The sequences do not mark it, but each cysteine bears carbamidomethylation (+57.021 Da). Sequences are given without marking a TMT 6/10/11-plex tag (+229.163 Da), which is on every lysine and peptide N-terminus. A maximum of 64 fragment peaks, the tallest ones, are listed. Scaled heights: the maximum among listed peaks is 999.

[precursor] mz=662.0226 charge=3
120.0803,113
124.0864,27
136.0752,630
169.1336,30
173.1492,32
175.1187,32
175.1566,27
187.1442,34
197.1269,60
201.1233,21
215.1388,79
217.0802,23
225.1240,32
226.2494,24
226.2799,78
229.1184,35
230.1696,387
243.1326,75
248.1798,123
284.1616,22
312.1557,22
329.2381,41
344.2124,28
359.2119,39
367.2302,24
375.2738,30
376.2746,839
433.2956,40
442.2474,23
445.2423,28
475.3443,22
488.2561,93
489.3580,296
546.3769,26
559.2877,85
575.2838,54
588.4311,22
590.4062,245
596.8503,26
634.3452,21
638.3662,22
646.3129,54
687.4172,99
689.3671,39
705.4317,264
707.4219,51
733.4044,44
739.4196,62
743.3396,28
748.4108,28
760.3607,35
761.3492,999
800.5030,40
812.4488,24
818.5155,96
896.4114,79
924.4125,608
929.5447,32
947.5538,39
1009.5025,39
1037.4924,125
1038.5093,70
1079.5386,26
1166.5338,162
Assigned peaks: 376.2746: y1; 489.3580: y2; 590.4062: y3; 705.4317: y4; 818.5155: y5; 947.5538: y6; 359.2119: b1; 488.2561: b2; 559.2877: b3; 761.3492: b5; 924.4125: b6; 1037.4924: b7; 1166.5338: b8; 687.4172: y4-H2O; 344.2124: y4-H2O(2+); 800.5030: y5-H2O; 929.5447: y6-H2O; 743.3396: b5-H2O; 896.4114: a6; 1009.5025: a7; 187.1442: int. TI-CO; 197.1269: int. TI-H2O; 201.1233: int. LD-CO; 215.1388: int. TI; 217.0802: int. DT; 225.1240: int. LE-H2O; 229.1184: int. LD; 243.1326: int. LE; 136.0752: imm(Y); 230.1696: intact tag
Leading candidate: EEASDYLELDTIK - very strong
Mods: only the fixed ones | Elemental formula: C82[13C]8H144N16[15N]2O31 | Calculated mass: 1983.0454 Da | Matched intensity: 81% | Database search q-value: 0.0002 | Observed mass: 1983.046 Da

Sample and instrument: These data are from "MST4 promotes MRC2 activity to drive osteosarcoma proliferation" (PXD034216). The biological material was derived from Homo sapiens. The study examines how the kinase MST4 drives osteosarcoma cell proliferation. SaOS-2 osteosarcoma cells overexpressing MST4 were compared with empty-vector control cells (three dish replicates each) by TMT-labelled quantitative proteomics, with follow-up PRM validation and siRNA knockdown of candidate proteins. Sample details: strain: SaOS-2; material: osteosarcoma cells; tmt mix: MST4 overexpression and empty vector control, three replicates each. Proteolytic enzyme: trypsin. Mass spectrometer: Orbitrap Fusion. Fragmentation method: HCD.